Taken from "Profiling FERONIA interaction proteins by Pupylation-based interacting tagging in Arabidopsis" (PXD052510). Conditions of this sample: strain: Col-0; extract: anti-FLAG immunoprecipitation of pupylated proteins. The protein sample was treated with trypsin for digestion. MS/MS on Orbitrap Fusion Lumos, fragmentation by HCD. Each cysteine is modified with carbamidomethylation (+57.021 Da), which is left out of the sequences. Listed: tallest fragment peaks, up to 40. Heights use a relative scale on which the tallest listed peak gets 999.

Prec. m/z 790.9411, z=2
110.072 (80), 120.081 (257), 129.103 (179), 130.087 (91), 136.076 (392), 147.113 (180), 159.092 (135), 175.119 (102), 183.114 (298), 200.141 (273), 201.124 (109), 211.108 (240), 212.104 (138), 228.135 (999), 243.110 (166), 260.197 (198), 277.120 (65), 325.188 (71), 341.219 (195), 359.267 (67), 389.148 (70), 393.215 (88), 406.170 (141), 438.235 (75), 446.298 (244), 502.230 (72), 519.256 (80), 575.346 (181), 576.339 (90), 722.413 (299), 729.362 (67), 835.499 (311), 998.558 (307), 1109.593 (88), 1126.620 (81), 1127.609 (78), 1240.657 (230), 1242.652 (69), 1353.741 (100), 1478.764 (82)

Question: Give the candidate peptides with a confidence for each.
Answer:
#1 LNLNQYLFESVIK (secure, 99%)

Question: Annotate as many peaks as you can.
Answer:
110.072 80 ?
120.081 257 Imm-F
129.103 179 y1-H2O
130.087 91 y1-NH3
136.076 392 Imm-Y
147.113 180 y1
159.092 135 ?
175.119 102 ?
183.114 298 ?
200.141 273 a2
201.124 109 ?
211.108 240 b2-NH3
212.104 138 ?
228.135 999 b2
243.110 166 internal-NQ
260.197 198 y2
277.120 65 internal-FE
325.188 71 ?
341.219 195 b3
359.267 67 y3
389.148 70 ?
393.215 88 ?
406.170 141 internal-NQY
438.235 75 b4-NH3
446.298 244 y4
502.230 72 ?
519.256 80 internal-LNQY
575.346 181 y5
576.339 90 ?
722.413 299 y6
729.362 67 b6-NH3
835.499 311 y7
998.558 307 y8
1109.593 88 y9-NH3
1126.620 81 y9
1127.609 78 ?
1240.657 230 y10
1242.652 69 ?
1353.741 100 y11
1478.764 82 ?

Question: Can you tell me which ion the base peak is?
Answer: The annotation at m/z 228.135 is b2, which stands for the first 2 residues (LN), charge 1+.

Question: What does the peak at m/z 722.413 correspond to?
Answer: The peak at m/z 722.413 belongs to y6, i.e. the last 6 residues (FESVIK), charge 1+.

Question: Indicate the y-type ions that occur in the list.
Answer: y1, y2, y3, y4, y5, y6, y7, y8, y9, y10 and y11.